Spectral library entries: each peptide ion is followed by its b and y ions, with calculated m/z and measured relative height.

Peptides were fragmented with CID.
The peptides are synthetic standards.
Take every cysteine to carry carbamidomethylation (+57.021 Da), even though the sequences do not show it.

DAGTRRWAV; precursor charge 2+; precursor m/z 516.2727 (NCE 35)
peak 187.071 / 7 [b2]
peak 189.123 / 4 [y2]
peak 244.093 / 2 [b3]
peak 251.124 / 1 [b5++]
peak 329.175 / 20 [b6++]
peak 344.206 / 4 [y5++]
peak 345.140 / 1 [b4]
peak 375.203 / 3 [y3]
peak 394.730 / 5 [y6++]
peak 422.215 / 9 [b7++]
peak 423.241 / 19 [y7++]
peak 457.733 / 59 [b8++]
peak 458.759 / 999 [y8++]
peak 501.242 / 6 [b5]
peak 531.304 / 10 [y4]
peak 657.343 / 11 [b6]
peak 788.453 / 1 [y6]
peak 843.422 / 1 [b7]
peak 845.474 / 1 [y7]
peak 914.459 / 2 [b8]

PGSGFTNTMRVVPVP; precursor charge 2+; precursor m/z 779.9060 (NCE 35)
peak 242.114 / 4 [b3]
peak 299.135 / 4 [b4]
peak 312.192 / 80 [y3]
peak 399.239 / 5 [y7++]
peak 411.260 / 15 [y4]
peak 446.203 / 15 [b5]
peak 510.329 / 2 [y5]
peak 525.245 / 36 [b10++]
peak 547.251 / 9 [b6]
peak 557.308 / 6 [y10++]
peak 574.779 / 150 [b11++]
peak 624.314 / 376 [b12++]
peak 659.353 / 6 [y12++]
peak 661.294 / 15 [b7]
peak 666.430 / 55 [y6]
peak 672.840 / 321 [b13++]
peak 722.374 / 999 [b14++]
peak 731.380 / 8 [y14++]
peak 762.342 / 282 [b8]
peak 797.470 / 20 [y7]
peak 893.382 / 5 [b9]
peak 898.518 / 18 [y8]
peak 1012.561 / 32 [y9]
peak 1049.483 / 21 [b10]
peak 1113.609 / 52 [y10]
peak 1148.552 / 57 [b11]
peak 1247.620 / 730 [b12]
peak 1260.677 / 11 [y11]
peak 1317.698 / 13 [y12]
peak 1404.730 / 9 [y13]
peak 1443.741 / 25 [b14]
peak 1461.752 / 2 [y14]

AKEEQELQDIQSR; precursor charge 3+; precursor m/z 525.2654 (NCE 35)
peak 165.095 / 3 [b3++]
peak 175.119 / 85 [y1]
peak 200.139 / 84 [b2]
peak 252.150 / 49 [y4++]
peak 262.151 / 201 [y2]
peak 309.664 / 62 [y5++]
peak 329.182 / 67 [b3]
peak 358.167 / 92 [b6++]
peak 373.693 / 204 [y6++]
peak 390.210 / 651 [y3]
peak 414.709 / 385 [b7++]
peak 430.235 / 300 [y7++]
peak 458.225 / 263 [b4]
peak 478.738 / 953 [b8++]
peak 494.757 / 206 [y8++]
peak 503.294 / 659 [y4]
peak 536.251 / 275 [b9++]
peak 586.283 / 166 [b5]
peak 592.793 / 363 [b10++]
peak 618.321 / 999 [y5]
peak 623.307 / 80 [y10++]
peak 656.823 / 216 [b11++]
peak 687.828 / 235 [y11++]
peak 700.339 / 153 [b12++]
peak 715.326 / 400 [b6]
peak 746.379 / 508 [y6]
peak 828.410 / 238 [b7]
peak 859.463 / 40 [y7]
peak 956.468 / 46 [b8]
peak 988.506 / 5 [y8]
peak 1071.495 / 52 [b9]
peak 1184.579 / 3 [b10]

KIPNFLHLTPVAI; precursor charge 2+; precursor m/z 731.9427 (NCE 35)
peak 242.186 / 52 [b2]
peak 302.207 / 5 [y3]
peak 339.239 / 3 [b3]
peak 357.221 / 1 [b6++]
peak 399.260 / 309 [y4]
peak 425.750 / 6 [b7++]
peak 432.271 / 2 [y8++]
peak 453.282 / 11 [b4]
peak 482.292 / 26 [b8++]
peak 500.308 / 119 [y5]
peak 532.816 / 100 [b9++]
peak 562.827 / 1 [y10++]
peak 581.343 / 46 [b10++]
peak 600.350 / 36 [b5]
peak 611.353 / 194 [y11++]
peak 613.392 / 28 [y6]
peak 630.877 / 565 [b11++]
peak 666.395 / 999 [b12++]
peak 667.895 / 115 [y12++]
peak 713.434 / 102 [b6]
peak 750.451 / 104 [y7]
peak 850.493 / 97 [b7]
peak 863.535 / 50 [y8]
peak 963.577 / 185 [b8]
peak 1010.603 / 25 [y9]
peak 1064.625 / 711 [b9]
peak 1124.646 / 12 [y10]
peak 1161.678 / 2 [b10]
peak 1221.699 / 585 [y11]
peak 1260.746 / 23 [b11]
peak 1331.783 / 4 [b12]
peak 1334.783 / 29 [y12]

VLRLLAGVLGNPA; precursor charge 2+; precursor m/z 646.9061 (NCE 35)
peak 187.108 / 168 [y2]
peak 213.160 / 3 [b2]
peak 301.151 / 48 [y3]
peak 358.172 / 114 [y4]
peak 362.247 / 1 [b7++]
peak 369.261 / 48 [b3]
peak 411.782 / 13 [b8++]
peak 468.324 / 36 [b9++]
peak 471.256 / 479 [y5]
peak 482.345 / 41 [b4]
peak 496.834 / 24 [b10++]
peak 540.830 / 46 [y11++]
peak 553.856 / 284 [b11++]
peak 570.325 / 33 [y6]
peak 595.429 / 203 [b5]
peak 597.372 / 14 [y12++]
peak 602.382 / 711 [b12++]
peak 627.346 / 176 [y7]
peak 666.466 / 227 [b6]
peak 698.383 / 147 [y8]
peak 723.488 / 52 [b7]
peak 811.467 / 31 [y9]
peak 822.556 / 794 [b8]
peak 924.551 / 47 [y10]
peak 935.640 / 513 [b9]
peak 992.661 / 105 [b10]
peak 1080.652 / 24 [y11]
peak 1106.704 / 999 [b11]
peak 1193.736 / 1 [y12]
peak 1203.757 / 1 [b12]

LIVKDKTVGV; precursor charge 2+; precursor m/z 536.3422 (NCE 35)
peak 175.108 / 43 [y2]
peak 227.175 / 317 [b2]
peak 252.163 / 15 [y5++]
peak 274.176 / 36 [y3]
peak 285.186 / 20 [b5++]
peak 326.244 / 116 [b3]
peak 349.234 / 62 [b6++]
peak 373.724 / 150 [y7++]
peak 375.224 / 17 [y4]
peak 399.758 / 44 [b7++]
peak 423.258 / 999 [y8++]
peak 449.292 / 165 [b8++]
peak 479.800 / 214 [y9++]
peak 503.319 / 149 [y5]
peak 569.366 / 57 [b5]
peak 618.346 / 325 [y6]
peak 697.461 / 89 [b6]
peak 746.441 / 437 [y7]
peak 798.508 / 66 [b7]
peak 845.509 / 796 [y8]
peak 897.577 / 68 [b8]
peak 954.598 / 82 [b9]
peak 958.593 / 30 [y9]

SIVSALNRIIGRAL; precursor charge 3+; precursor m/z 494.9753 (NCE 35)
peak 180.124 / 1 [y3++]
peak 201.123 / 114 [b2]
peak 203.139 / 1 [y2]
peak 265.176 / 10 [y5++]
peak 300.192 / 43 [b3]
peak 321.719 / 4 [y6++]
peak 359.240 / 11 [y3]
peak 387.224 / 16 [b4]
peak 399.769 / 9 [y7++]
peak 416.262 / 98 [y4]
peak 421.248 / 201 [b8++]
peak 456.791 / 66 [y8++]
peak 458.261 / 20 [b5]
peak 477.790 / 207 [b9++]
peak 513.333 / 95 [y9++]
peak 529.346 / 248 [y5]
peak 534.332 / 101 [b10++]
peak 548.851 / 53 [y10++]
peak 562.843 / 2 [b11++]
peak 571.345 / 9 [b6]
peak 592.367 / 270 [y11++]
peak 640.893 / 3 [b12++]
peak 641.901 / 999 [y12++]
peak 642.430 / 772 [y6]
peak 676.412 / 55 [b13++]
peak 685.388 / 4 [b7]
peak 698.443 / 1 [y13++]
peak 798.531 / 1 [y7]
peak 841.489 / 38 [b8]
peak 954.573 / 14 [b9]
peak 1124.679 / 1 [b11]

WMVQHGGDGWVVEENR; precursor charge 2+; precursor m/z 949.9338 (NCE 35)
peak 289.162 / 48 [y2]
peak 318.127 / 60 [b2]
peak 417.195 / 42 [b3]
peak 418.204 / 87 [y3]
peak 456.195 / 1 [b8++]
peak 494.746 / 2 [y8++]
peak 545.254 / 33 [b4]
peak 547.247 / 173 [y4]
peak 552.259 / 4 [y9++]
peak 577.745 / 3 [b10++]
peak 609.281 / 6 [y11++]
peak 627.280 / 4 [b11++]
peak 646.315 / 248 [y5]
peak 676.814 / 4 [b12++]
peak 677.810 / 269 [y12++]
peak 682.313 / 195 [b5]
peak 739.334 / 89 [b6]
peak 741.335 / 2 [b13++]
peak 741.840 / 47 [y13++]
peak 745.384 / 187 [y6]
peak 791.374 / 366 [y14++]
peak 796.356 / 44 [b7]
peak 805.856 / 2 [b14++]
peak 856.894 / 78 [y15++]
peak 862.878 / 73 [b15++]
peak 911.383 / 549 [b8]
peak 931.463 / 165 [y7]
peak 968.404 / 33 [b9]
peak 988.485 / 888 [y8]
peak 1103.512 / 78 [y9]
peak 1154.484 / 129 [b10]
peak 1160.533 / 224 [y10]
peak 1217.555 / 999 [y11]
peak 1253.552 / 199 [b11]
peak 1352.620 / 202 [b12]
peak 1354.613 / 686 [y12]
peak 1481.663 / 116 [b13]
peak 1482.672 / 91 [y13]
peak 1581.740 / 50 [y14]
peak 1610.706 / 119 [b14]
peak 1712.781 / 1 [y15]
peak 1724.749 / 43 [b15]